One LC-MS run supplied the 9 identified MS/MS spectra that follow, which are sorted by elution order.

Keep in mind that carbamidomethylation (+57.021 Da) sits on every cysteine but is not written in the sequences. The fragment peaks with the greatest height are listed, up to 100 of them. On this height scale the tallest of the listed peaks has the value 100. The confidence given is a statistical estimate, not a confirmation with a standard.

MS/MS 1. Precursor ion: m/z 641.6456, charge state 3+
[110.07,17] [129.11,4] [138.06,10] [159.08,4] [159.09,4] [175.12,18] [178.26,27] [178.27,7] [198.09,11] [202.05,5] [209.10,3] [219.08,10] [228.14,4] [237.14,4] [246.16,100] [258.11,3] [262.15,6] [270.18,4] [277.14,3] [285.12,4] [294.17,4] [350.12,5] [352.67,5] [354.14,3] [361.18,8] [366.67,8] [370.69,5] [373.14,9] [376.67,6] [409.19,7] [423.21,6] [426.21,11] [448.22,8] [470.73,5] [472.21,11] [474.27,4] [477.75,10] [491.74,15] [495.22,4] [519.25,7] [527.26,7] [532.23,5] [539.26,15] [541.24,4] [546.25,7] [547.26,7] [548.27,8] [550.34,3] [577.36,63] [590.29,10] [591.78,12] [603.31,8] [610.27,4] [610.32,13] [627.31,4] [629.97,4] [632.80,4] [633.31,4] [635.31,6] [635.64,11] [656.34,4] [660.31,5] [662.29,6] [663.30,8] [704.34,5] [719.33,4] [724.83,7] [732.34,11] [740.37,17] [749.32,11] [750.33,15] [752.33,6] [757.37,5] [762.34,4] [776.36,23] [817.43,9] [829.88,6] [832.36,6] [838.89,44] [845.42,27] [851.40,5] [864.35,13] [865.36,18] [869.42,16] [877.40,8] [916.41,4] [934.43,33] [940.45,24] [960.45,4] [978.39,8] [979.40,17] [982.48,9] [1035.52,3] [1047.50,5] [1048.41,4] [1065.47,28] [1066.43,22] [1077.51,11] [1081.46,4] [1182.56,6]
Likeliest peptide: HRDHWIHAEHELDAR isolated at M+1
Reliability: firm, 99%
Alternatives: none in contention
Elemental formula: C83H120N30O24
Explained intensity: 48%
Bond coverage: 13 of 14
Peak identities: 110.07 (imm. H), 159.09 (imm. W), 175.12 (y1), 209.10 (int. HA), 246.16 (y2), 277.14 (b2-NH3), 294.17 (b2), 361.18 (y3), 366.67 (b5^2), 370.69 (y6^2), 409.19 (b3), 423.21 (b6^2), 426.21 (y7-H2O^2), 470.73 (y8^2), 474.27 (y4), 491.74 (b7^2), 495.22 (int. HELD), 527.26 (b8^2), 539.26 (y9^2), 546.25 (b4), 547.26 (b4 iso1), 591.78 (b9^2), 603.31 (y5), 635.31 (precursor-H2O^3), 635.64 (precursor-NH3^3), 660.31 (b10^2), 704.34 (a5), 724.83 (b11^2), 732.34 (b5), 740.37 (y6), 757.37 (y12^2), 817.43 (a6), 829.88 (b13-H2O^2), 838.89 (b13^2), 845.42 (b6), 851.40 (y7-H2O), 869.42 (y7), 940.45 (y8), 982.48 (b7), 1077.51 (y9), 1182.56 (b9)

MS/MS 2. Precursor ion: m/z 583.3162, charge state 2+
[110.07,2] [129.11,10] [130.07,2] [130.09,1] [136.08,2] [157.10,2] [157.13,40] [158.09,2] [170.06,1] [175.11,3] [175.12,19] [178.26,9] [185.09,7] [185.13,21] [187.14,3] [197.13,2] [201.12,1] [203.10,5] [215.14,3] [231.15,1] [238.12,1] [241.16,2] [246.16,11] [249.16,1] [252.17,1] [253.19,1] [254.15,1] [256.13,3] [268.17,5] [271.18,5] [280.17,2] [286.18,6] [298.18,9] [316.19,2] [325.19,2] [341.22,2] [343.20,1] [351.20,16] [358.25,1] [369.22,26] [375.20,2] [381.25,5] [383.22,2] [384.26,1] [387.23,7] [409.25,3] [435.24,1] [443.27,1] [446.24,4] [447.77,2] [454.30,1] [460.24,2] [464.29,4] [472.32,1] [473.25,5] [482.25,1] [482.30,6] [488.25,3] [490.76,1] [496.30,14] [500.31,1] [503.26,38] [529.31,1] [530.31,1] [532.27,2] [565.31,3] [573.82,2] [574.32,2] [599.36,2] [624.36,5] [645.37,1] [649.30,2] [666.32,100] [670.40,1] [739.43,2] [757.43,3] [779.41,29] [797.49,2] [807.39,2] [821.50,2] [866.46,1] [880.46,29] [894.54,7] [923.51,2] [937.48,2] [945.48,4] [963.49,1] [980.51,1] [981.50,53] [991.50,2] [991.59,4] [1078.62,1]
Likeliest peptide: AITTIYGAEAR
Reliability: firm, 99%
Alternatives: none in contention
Elemental formula: C51H84N14O17
Explained intensity: 73%
Bond coverage: 9 of 10
Termini: one end was not made by the enzyme
Peak identities: 136.08 (imm. Y), 157.13 (a2), 158.09 (y1-NH3), 175.11 (int. TT-CO), 175.12 (y1), 185.09 (int. TT-H2O), 185.13 (b2), 187.14 (int. IT-CO), 197.13 (int. IT-H2O), 203.10 (int. TT), 215.14 (int. IT), 246.16 (y2), 268.17 (b3-H2O), 286.18 (b3), 298.18 (int. ITT-H2O), 316.19 (int. ITT), 369.22 (b4-H2O), 375.20 (y3), 387.23 (b4), 446.24 (y4), 472.32 (a5), 482.25 (y9-H2O^2), 482.30 (b5-H2O), 500.31 (b5), 503.26 (y5), 574.32 (precursor-H2O^2), 645.37 (b6-H2O), 649.30 (y6-NH3), 666.32 (y6), 779.41 (y7), 880.46 (y8), 963.49 (y9-H2O), 981.50 (y9)

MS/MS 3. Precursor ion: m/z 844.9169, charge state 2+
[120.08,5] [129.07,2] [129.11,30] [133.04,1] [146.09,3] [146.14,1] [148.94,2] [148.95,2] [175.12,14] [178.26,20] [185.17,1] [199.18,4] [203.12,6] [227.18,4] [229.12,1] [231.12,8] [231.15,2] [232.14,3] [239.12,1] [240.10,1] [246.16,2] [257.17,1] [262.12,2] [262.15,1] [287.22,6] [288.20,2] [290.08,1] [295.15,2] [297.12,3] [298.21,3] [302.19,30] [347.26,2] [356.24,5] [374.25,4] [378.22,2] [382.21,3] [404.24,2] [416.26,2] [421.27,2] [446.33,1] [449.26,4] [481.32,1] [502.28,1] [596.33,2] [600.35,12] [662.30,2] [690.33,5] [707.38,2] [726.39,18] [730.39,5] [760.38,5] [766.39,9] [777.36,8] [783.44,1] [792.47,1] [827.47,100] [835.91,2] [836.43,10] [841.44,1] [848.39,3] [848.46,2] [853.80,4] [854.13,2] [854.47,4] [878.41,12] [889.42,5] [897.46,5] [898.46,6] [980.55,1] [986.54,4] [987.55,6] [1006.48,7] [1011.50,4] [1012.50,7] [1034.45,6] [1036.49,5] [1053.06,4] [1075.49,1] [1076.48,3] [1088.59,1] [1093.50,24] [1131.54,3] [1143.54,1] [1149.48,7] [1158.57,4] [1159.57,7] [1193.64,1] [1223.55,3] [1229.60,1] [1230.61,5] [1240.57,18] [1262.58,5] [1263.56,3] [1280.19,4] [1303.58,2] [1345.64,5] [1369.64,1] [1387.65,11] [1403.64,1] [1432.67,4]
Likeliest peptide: MVIDAFNGNPPQAASR isolated at M+1
Reliability: good, 85%
Alternatives: none of these (speculative, 15%)
Elemental formula: C72H114N22O23S
Explained intensity: 16%
Bond coverage: 8 of 15
Peak identities: 120.08 (imm. F), 175.12 (y1), 203.12 (a2), 231.12 (b2), 262.15 (y2), 726.39 (y7), 835.91 (precursor-NH3^2), 897.46 (y9), 898.46 (y9 iso1), 1011.50 (y10), 1012.50 (y10 iso1), 1158.57 (y11), 1159.57 (y11 iso1), 1229.60 (y12), 1230.61 (y12 iso1)

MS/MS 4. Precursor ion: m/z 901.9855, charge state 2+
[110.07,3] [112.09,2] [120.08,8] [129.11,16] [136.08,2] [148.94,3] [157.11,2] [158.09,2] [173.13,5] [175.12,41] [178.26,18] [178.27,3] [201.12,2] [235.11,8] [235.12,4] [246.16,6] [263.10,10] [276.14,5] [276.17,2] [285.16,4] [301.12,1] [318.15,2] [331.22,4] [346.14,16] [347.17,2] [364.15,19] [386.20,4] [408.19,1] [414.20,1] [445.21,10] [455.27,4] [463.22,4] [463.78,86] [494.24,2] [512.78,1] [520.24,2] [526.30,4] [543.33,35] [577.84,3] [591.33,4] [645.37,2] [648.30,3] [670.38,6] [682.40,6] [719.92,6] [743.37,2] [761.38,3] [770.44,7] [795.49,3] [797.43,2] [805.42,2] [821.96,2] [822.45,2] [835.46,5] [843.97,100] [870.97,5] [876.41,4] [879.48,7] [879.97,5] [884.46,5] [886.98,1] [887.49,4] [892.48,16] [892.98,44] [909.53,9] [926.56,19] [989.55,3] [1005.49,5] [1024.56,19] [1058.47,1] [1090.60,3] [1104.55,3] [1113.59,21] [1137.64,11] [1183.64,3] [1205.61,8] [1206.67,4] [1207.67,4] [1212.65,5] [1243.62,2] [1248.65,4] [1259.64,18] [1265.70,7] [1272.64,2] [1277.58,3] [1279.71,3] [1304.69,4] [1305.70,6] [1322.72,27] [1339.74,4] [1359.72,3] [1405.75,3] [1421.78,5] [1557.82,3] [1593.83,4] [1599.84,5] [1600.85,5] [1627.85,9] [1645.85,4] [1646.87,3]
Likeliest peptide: DFTVGQIDNLRPSIAR isolated at M+1
Reliability: firm, 99%
Alternatives: none in contention
Elemental formula: C78H128N24O25
Explained intensity: 73%
Bond coverage: 11 of 15
Peak identities: 112.09 (imm. R-NH3), 120.08 (imm. F), 157.11 (y1-H2O), 158.09 (y1-NH3), 173.13 (int. TV-CO), 175.12 (y1), 201.12 (int. TV), 235.11 (a2), 246.16 (y2), 263.10 (b2), 285.16 (int. VGQ), 346.14 (b3-H2O), 364.15 (b3), 386.20 (int. TVGQ), 414.20 (int. GQID), 445.21 (b4-H2O), 455.27 (y8-NH3^2), 463.22 (b4), 463.78 (y8^2), 512.78 (y9-NH3^2), 520.24 (b5), 526.30 (y5-NH3), 543.33 (y5), 577.84 (y10^2), 648.30 (b6), 670.38 (y12^2), 682.40 (y6-NH3), 719.92 (y13^2), 743.37 (b7-H2O), 761.38 (b7), 770.44 (y14^2), 795.49 (y7-NH3), 805.42 (b15-H2O^2), 835.46 (y15-NH3^2), 843.97 (y15^2), 876.41 (b8), 892.48 (precursor-H2O^2), 892.98 (precursor-NH3^2), 909.53 (y8-NH3), 926.56 (y8), 1024.56 (y9-NH3), 1137.64 (y10-NH3), 1259.64 (b11), 1265.70 (y11-NH3), 1322.72 (y12-NH3), 1339.74 (y12), 1421.78 (y13-NH3), 1627.85 (b15)

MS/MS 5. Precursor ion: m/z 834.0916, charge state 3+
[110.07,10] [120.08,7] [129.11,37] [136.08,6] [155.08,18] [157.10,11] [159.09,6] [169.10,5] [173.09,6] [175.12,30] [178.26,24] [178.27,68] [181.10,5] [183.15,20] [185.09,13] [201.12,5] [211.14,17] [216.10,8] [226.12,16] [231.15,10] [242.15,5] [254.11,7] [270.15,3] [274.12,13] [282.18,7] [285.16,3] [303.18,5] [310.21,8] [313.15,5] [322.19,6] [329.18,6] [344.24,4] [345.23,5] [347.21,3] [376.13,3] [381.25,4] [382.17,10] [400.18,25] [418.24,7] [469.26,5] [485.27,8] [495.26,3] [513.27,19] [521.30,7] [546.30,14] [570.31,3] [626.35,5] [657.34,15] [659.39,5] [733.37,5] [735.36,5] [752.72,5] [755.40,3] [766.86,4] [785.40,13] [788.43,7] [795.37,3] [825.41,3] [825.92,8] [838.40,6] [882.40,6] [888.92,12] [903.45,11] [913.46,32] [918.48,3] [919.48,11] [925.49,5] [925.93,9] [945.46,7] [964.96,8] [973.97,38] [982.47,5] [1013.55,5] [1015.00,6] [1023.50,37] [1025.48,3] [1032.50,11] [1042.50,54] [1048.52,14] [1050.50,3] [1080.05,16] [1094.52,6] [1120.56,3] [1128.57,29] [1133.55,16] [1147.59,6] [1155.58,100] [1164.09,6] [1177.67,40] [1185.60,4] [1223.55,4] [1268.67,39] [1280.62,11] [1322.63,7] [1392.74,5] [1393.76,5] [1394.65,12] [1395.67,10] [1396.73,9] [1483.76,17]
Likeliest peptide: ATAPLVGLTSGHNFTEDEIQAATR isolated at M+1
Reliability: firm, 99%
Alternatives: none in contention
Elemental formula: C107H171N31O38
Explained intensity: 39%
Bond coverage: 19 of 23
Peak identities: 110.07 (imm. H), 120.08 (imm. F), 155.08 (b2-H2O), 173.09 (b2), 175.12 (y1), 226.12 (b3-H2O), 270.15 (int. TAP), 282.18 (int. APL), 310.21 (int. PLV), 347.21 (y3), 381.25 (int. APLV), 418.24 (y4), 546.30 (y5), 659.39 (y6), 752.72 (y21^3), 788.43 (y7), 838.40 (y15^2), 888.92 (y16^2), 903.45 (y8), 945.46 (y17^2), 964.96 (y18-H2O^2), 973.97 (y18^2), 1015.00 (y19-NH3^2), 1023.50 (y19^2), 1032.50 (y9), 1080.05 (y20^2), 1128.57 (y21^2), 1133.55 (y10), 1155.58 (y22-NH3^2), 1164.09 (y22^2), 1280.62 (y11), 1394.65 (y12)

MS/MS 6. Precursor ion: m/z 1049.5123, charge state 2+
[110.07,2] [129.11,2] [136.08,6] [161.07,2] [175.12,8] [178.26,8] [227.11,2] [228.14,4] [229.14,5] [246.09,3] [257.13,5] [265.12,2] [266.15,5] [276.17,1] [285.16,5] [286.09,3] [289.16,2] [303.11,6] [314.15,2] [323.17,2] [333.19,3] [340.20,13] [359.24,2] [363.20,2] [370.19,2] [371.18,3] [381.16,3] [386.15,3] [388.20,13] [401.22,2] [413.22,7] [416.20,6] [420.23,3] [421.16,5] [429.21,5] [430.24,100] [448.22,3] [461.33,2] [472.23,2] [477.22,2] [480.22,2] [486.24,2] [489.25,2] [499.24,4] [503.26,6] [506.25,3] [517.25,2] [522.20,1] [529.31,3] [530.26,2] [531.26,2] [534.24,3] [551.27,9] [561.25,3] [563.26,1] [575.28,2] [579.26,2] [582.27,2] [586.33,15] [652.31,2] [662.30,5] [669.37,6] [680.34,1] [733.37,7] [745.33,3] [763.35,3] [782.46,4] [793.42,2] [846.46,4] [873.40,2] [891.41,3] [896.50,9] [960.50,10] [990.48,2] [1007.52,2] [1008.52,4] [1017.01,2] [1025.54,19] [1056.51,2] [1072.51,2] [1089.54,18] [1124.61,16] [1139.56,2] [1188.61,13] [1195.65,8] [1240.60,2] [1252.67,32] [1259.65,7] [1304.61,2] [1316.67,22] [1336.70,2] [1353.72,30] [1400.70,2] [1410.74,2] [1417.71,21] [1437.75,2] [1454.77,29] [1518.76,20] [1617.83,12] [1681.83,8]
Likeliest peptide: GMGGLYTTGAVENLM[Oxidation]GVPGTR isolated at M+1
Reliability: firm, 99%
Alternatives: none in contention
Elemental formula: C88H145N25O30S2
Explained intensity: 77%
Bond coverage: 18 of 20
Peak identities: 136.08 (imm. Y), 161.07 (a2), 175.12 (y1), 228.14 (int. NL), 246.09 (b3), 265.12 (int. YT), 276.17 (y2), 303.11 (b4), 333.19 (y3), 388.20 (a5), 413.22 (y4-NH3), 416.20 (b5), 430.24 (y4), 529.31 (y5), 551.27 (a6), 561.25 (b6-H2O), 579.26 (b6), 586.33 (y6), 662.30 (b7-H2O), 669.37 (y7-CH4SO), 733.37 (y7), 763.35 (b8-H2O), 782.46 (y8-CH4SO), 846.46 (y8), 891.41 (b10-H2O), 896.50 (y9-CH4SO), 960.50 (y9), 990.48 (b11-H2O), 1017.01 (precursor-CH4SO^2), 1025.54 (y10-CH4SO), 1072.51 (y10-NH3), 1089.54 (y10), 1124.61 (y11-CH4SO), 1188.61 (y11), 1195.65 (y12-CH4SO), 1252.67 (y13-CH4SO), 1259.65 (y12), 1316.67 (y13), 1353.72 (y14-CH4SO), 1400.70 (y14-NH3), 1417.71 (y14), 1454.77 (y15-CH4SO), 1518.76 (y15), 1617.83 (y16-CH4SO), 1681.83 (y16)

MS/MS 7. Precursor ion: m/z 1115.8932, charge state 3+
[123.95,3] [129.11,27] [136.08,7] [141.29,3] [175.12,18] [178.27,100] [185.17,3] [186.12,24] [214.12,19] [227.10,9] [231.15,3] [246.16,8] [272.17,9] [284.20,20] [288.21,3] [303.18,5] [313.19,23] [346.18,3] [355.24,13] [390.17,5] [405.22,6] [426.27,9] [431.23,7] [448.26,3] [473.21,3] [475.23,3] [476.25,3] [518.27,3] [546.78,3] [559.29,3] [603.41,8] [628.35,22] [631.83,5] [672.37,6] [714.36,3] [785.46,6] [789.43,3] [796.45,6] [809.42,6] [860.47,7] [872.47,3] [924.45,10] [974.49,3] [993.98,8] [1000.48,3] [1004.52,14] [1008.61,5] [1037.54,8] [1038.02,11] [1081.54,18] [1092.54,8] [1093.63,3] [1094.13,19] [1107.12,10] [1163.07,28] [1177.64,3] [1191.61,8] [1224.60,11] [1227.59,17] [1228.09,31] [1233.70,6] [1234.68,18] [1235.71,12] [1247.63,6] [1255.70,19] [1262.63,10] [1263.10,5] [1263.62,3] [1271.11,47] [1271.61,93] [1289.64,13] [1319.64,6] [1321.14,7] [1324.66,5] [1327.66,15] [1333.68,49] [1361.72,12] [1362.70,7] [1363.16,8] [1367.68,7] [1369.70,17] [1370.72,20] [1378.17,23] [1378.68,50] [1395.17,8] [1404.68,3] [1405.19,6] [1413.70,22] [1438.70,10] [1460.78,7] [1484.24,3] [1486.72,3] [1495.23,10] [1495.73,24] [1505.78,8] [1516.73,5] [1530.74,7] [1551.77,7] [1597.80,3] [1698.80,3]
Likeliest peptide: GLIAYATLSEYSSNMSLATDGGQTAIRPSNVR isolated at M+2
Reliability: good, 90%
Alternatives: none in contention
Elemental formula: C142H231N41O50S
Explained intensity: 44%
Bond coverage: 13 of 31
Peak identities: 136.08 (imm. Y), 175.12 (y1), 284.20 (b3), 355.24 (b4), 448.26 (y8-NH3^2), 628.35 (y12^2), 672.37 (b7-H2O), 785.46 (b8-H2O), 1038.02 (y20^2), 1081.54 (y21^2), 1163.07 (y22^2), 1227.59 (y23^2), 1228.09 (y23^2 iso1), 1255.70 (y12), 1271.11 (y24^2), 1271.61 (y24^2 iso1), 1327.66 (y25^2), 1370.72 (y13), 1378.17 (y26^2), 1378.68 (y26^2 iso1), 1404.68 (y27-H2O^2), 1405.19 (y27-NH3^2), 1413.70 (y27^2), 1486.72 (y28-NH3^2), 1495.23 (y28^2), 1495.73 (y28^2 iso1), 1530.74 (y29^2)

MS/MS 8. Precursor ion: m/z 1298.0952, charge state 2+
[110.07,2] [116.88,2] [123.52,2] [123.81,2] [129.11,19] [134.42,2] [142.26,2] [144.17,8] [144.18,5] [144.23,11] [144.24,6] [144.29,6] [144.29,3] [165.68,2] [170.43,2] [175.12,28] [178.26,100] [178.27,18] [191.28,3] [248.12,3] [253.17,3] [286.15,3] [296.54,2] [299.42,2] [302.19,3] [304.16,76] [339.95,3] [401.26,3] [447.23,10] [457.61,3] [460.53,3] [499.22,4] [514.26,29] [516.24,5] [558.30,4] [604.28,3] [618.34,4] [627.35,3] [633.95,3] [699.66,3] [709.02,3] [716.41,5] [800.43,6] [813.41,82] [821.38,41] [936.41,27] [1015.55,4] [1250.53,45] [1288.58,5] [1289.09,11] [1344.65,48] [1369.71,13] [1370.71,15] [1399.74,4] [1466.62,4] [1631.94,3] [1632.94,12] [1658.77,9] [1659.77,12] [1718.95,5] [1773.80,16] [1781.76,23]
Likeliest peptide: LREDLADALMTDAAGDDAFSPDER isolated at M+1
Reliability: good, 90%
Alternatives: none in contention
Elemental formula: C107H168N30O43S
Explained intensity: 60%
Bond coverage: 9 of 23
Peak identities: 175.12 (y1), 253.17 (b2-NH3), 286.15 (y2-H2O), 304.16 (y2), 499.22 (y4-NH3), 514.26 (b4), 516.24 (y4), 627.35 (b5), 813.41 (b7), 821.38 (y7), 936.41 (y8), 1250.53 (y12), 1288.58 (precursor-H2O^2), 1289.09 (precursor-NH3^2), 1344.65 (b12), 1658.77 (b16), 1659.77 (b16 iso1), 1773.80 (b17), 1781.76 (y17)

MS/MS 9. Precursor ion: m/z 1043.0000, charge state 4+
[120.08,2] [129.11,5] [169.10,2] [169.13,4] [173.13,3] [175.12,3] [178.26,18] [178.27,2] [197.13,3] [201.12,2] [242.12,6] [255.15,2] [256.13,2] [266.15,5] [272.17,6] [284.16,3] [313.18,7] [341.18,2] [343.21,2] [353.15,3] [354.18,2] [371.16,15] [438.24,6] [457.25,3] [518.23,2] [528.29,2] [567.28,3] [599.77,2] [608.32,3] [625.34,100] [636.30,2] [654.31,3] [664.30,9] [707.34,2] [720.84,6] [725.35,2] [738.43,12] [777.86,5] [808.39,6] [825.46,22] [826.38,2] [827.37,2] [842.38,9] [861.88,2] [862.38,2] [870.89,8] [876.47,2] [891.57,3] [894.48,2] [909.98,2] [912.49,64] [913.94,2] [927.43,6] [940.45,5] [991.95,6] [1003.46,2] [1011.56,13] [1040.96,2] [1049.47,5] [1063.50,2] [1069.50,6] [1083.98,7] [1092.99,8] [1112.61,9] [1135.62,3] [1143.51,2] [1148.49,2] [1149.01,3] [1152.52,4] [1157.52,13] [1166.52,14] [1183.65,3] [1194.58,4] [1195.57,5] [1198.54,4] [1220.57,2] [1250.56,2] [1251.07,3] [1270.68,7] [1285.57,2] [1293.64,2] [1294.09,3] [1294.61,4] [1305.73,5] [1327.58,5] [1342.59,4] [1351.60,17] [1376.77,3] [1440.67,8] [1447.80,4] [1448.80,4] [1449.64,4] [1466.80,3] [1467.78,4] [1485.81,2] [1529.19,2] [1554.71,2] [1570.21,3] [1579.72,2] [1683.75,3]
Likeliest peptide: STHDRETLEEELNEGLEDSFPASDPVSATVSSIPANAPR isolated at M+1
Reliability: firm, 99%
Alternatives: none in contention
Elemental formula: C175H275N49O69
Explained intensity: 79%
Bond coverage: 30 of 38
Peak identities: 120.08 (imm. F), 169.10 (int. PA), 169.13 (int. PV-CO), 173.13 (int. TV-CO), 175.12 (y1), 197.13 (int. PV), 201.12 (int. TV), 255.15 (y2-NH3), 256.13 (int. PAS), 266.15 (int. PVS-H2O), 272.17 (y2), 284.16 (int. PVS), 313.18 (y6^2), 343.21 (y3), 354.18 (int. PANA), 371.16 (int. PASD), 457.25 (y4), 528.29 (y5), 567.28 (int. PASDPV), 599.77 (b10^2), 608.32 (y6-NH3), 625.34 (y6), 664.30 (b11^2), 720.84 (b12^2), 738.43 (y7), 777.86 (b13^2), 825.46 (y8), 827.37 (b7), 842.38 (b14^2), 861.88 (b15-H2O^2), 862.38 (b15-NH3^2), 870.89 (b15^2), 894.48 (y9-H2O), 909.98 (y19-H2O^2), 912.49 (y9), 927.43 (b16^2), 940.45 (b8), 991.95 (b17^2), 1011.56 (y10), 1040.96 (b18-NH3^2), 1049.47 (b18^2), 1069.50 (b9), 1083.98 (b19-H2O^2), 1092.99 (b19^2), 1112.61 (y11), 1157.52 (b20-H2O^2), 1166.52 (b20^2), 1183.65 (y12), 1198.54 (b10), 1250.56 (b22^2), 1251.07 (b22^2 iso1), 1270.68 (y13), 1285.57 (b23-NH3^2), 1294.09 (b23^2), 1327.58 (b11), 1342.59 (b24-H2O^2), 1351.60 (b24^2), 1440.67 (b12), 1448.80 (y15-H2O), 1466.80 (y15), 1554.71 (b13), 1570.21 (b29-H2O^2), 1683.75 (b14)

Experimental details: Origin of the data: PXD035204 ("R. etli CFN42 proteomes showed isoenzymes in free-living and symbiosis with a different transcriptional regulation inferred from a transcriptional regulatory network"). Biological source: Rhizobium etli CFN 42. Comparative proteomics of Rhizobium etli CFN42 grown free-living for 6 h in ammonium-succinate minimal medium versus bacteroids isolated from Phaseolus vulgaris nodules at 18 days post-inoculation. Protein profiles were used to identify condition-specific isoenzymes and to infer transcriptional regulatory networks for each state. Experimental condition: strain: CFN42; material: bacteroids from root nodules; setting: symbiosis with Phaseolus vulgaris; time: 18 days post-inoculation. The protease used was trypsin. Setup: LTQ, HCD.